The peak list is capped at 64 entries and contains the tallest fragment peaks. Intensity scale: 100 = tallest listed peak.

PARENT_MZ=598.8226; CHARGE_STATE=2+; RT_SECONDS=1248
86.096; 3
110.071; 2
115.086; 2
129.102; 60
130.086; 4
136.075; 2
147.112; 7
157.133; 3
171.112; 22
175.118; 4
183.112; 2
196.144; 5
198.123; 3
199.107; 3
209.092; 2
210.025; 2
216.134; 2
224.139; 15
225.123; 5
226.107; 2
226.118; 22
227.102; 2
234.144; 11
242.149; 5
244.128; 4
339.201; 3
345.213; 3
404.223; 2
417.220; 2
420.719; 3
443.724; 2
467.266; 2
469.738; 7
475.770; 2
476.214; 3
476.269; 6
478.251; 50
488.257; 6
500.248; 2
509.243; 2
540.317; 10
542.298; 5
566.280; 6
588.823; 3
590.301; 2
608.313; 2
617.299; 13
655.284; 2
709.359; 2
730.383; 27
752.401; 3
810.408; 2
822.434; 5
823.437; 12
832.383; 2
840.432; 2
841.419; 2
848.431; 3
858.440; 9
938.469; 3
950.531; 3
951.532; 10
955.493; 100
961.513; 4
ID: (+42.01)-AKPQIEANQR
Reliability: 85%
Modifications: acetylation on the N-terminus; Formula: C50H85N17O17; Intensity explained: 56%; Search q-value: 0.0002; Stretches of unproven order: N8-Q9
Assignments:
- y1+, 175.118
- y3+, 417.220
- y4+, 488.257
- y5+, 617.299
- y6+, 730.383
- y7+, 858.440
- y8+, 955.493
- y8++, 478.251
- y9++, 542.298
- b2+, 242.149
- b3+, 339.201
- y7-H2O+, 840.432
- y7-NH3+, 841.419
- y7-H2O++, 420.719
- y8-NH3+, 938.469
- y8-NH3++, 469.738
- b2-H2O+, 224.139
- b2-NH3+, 225.123
- int. PQ-CO, 198.123
- int. PQ, 226.118
- imm L/I, 86.096

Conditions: Taxon: Prevotella intermedia ATCC 25611 = DSM 20706. Sample details: strain: ATCC 25611; medium: brain-heart infusion and tryptic soy broth with hemin, vitamin K and cysteine; time: 24 h growth. Protease: trypsin. Measurements were performed with Orbitrap Fusion Lumos as the instrument.